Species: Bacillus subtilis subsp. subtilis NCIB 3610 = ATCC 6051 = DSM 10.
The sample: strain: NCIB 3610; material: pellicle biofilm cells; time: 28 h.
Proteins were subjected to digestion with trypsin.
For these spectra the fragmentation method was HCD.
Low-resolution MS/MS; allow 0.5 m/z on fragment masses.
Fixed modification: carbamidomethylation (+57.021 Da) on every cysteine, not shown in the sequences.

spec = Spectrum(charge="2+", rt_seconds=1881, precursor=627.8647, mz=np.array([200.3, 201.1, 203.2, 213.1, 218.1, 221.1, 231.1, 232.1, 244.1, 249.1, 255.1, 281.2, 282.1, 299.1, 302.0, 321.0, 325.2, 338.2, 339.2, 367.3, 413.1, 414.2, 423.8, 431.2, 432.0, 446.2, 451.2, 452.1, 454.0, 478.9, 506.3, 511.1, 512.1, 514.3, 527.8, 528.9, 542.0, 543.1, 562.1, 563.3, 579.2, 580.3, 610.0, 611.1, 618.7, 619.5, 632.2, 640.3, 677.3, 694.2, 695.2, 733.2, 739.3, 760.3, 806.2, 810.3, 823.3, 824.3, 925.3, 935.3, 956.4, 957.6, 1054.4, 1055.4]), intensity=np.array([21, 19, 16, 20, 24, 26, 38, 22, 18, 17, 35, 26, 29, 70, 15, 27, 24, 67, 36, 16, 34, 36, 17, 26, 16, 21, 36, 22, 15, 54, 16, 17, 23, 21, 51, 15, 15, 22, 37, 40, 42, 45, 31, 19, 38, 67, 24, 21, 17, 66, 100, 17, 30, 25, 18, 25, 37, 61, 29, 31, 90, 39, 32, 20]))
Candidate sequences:
1. QAVPVKWEVAK (confident, 99%)
Modifications: none
Molecular formula: C59H95N15O15
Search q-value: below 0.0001
Organism: Bacillus subtilis
Neutral mass: 1253.715 Da
Residues the ladder does not order: Q1-V3, P4-V5, E8-V9, A10-K11
Fragment matches:
200.3 → b2 or y2-H2O
201.1 → y2-NH3
218.1 → y2
281.2 → b3-H2O
282.1 → b3-NH3
299.1 → b3
446.2 → y4
478.9 → y8²⁺
618.7 → p-H2O²⁺
632.2 → y5
760.3 → y6
956.4 → y8
957.6 → y8 isotope